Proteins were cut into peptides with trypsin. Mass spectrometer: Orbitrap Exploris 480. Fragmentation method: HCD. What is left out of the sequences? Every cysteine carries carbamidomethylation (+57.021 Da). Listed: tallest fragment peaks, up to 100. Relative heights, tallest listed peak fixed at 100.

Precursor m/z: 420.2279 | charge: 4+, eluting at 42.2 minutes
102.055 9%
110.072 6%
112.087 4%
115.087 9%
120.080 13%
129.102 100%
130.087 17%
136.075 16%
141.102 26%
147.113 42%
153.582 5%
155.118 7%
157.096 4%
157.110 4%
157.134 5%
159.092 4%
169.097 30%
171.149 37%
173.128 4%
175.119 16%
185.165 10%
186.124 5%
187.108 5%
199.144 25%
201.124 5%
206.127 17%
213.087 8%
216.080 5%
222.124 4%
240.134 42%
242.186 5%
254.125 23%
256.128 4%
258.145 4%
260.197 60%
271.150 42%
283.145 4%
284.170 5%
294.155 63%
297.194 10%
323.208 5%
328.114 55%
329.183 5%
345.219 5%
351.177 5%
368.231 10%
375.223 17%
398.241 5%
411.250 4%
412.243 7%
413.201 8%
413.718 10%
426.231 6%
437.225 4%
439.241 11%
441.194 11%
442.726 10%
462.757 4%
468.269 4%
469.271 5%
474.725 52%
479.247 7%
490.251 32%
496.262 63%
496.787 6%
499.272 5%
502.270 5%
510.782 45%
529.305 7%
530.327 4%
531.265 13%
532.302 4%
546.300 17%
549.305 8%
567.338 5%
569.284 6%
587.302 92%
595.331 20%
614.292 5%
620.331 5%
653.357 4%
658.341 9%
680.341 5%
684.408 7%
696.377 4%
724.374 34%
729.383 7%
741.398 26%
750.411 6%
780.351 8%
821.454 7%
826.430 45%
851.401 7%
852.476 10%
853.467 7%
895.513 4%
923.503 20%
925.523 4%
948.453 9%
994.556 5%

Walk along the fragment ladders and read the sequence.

The precursor at m/z 420.2279, charge 4+, has a neutral mass of 1676.882 Da.

y series, C-terminal residue first, counted from water plus a proton (19.018):
y1 147.113: +128.095 = K
y2 260.197: +113.084 = L/I
y3 375.223: +115.026 = D
y4 490.251: +115.028 = D
y5 587.302: +97.051 = P
y6 658.341: +71.039 = A
y7 729.383: +71.042 = A
y8 826.430: +97.047 = P
How far from the last y ion to MH+? 851.46 = a gap, left open

b ladder, read from the N-terminal end, beginning with a proton (1.007):
b2 271.150: +270.143 = possibly N + R
b4 439.241: +168.091 = possibly A + P
b5 496.262: +57.021 = G
b6 595.331: +99.069 = V
b7 724.374: +129.043 = E
b8 852.476: +128.102 = K

Reading, N- to C-terminus: <gap 270.143><gap 168.091>GVEKPAAPDDLK (unresolved stretches are given as masses). L is written for L/I.

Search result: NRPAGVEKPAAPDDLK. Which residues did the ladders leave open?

The gap of 270.143 is NR, calculated 270.144.
The gap of 168.091 is PA, calculated 168.090.
Peptide mass: 1676.885 Da (calculated).

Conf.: high, 99%
Fragment matches:
immonium E 102.055
immonium R-NH3 112.087
y1-H2O 129.102
y1-NH3 130.087
internal PA-CO 141.102
y1 147.113
internal GV 157.096
internal PA 169.097
internal PD 213.087
internal PAA 240.134
y2-H2O 242.186
b2-NH3 254.125
internal EK 258.145
y2 260.197
b2 271.150
y5 2+ 294.155
internal KPA 297.194
internal PDD 328.114
b3-NH3 351.177
internal KPAA 368.231
y3 375.223
y8 2+ 413.718
internal EKPA 426.231
b4 439.241
internal PDDL 441.194
a5 468.269
y4 490.251
b5 496.262
b10-NH3 2+ 502.270
b10 2+ 510.782
b11 2+ 546.300
a6 567.338
y5 587.302
b6 595.331
y12 2+ 620.331
y6 658.341
a7 696.377
b7 724.374
y7 729.383
y8 826.430
b8 852.476